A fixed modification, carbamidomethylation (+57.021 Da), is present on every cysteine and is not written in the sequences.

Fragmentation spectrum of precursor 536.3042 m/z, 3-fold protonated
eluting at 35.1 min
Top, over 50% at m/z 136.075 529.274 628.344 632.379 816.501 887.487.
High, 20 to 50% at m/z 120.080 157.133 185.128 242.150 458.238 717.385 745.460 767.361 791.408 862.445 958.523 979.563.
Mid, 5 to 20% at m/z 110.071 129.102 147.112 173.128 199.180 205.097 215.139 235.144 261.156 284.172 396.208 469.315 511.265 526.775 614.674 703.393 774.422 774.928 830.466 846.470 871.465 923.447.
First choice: KVIQYLAYVASSHK
Probability correct: 0.99
Chemical formula: C75H119N19O20; Mass error: +1.8 ppm; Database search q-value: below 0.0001; From protein: Myosin-9 (MYH9, P35579); Position in protein: 186-199; Precursor neutral mass: 1605.891 Da; Order taken from the database: K1-Q4
Peaks accounted for: 110.071 [Imm-H] | 129.102 [y(1)-H2O] | 136.075 [Imm-Y] | 147.112 [y(1)] | 157.133 [int(LA-CO)] | 185.128 [int(LA)] | 242.150 [int(IQ)] | 284.172 [y(2)] | 396.208 [y(7)++] | 458.238 [y(4)] | 469.315 [b(4)] | 511.265 [y(5)-H2O] | 529.274 [y(5)] | 628.344 [y(6)] | 632.379 [b(5)] | 745.460 [b(6)] | 791.408 [y(7)] | 816.501 [b(7)] | 862.445 [y(8)] | 979.563 [b(8)]

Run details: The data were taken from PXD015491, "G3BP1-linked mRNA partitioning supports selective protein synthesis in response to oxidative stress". Sample: Homo sapiens. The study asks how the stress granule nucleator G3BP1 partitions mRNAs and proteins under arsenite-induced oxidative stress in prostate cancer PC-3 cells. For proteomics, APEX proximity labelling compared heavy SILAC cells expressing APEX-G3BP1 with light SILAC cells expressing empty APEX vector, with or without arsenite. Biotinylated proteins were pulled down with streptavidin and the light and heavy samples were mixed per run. The sample: strain: PC-3; material: cells; extract: streptavidin pull-down of APEX-biotinylated proteins; silac mix: light empty-vector APEX control and heavy APEX-G3BP1. Protease used: trypsin. Data were collected with HCD fragmentation on Orbitrap Fusion Lumos.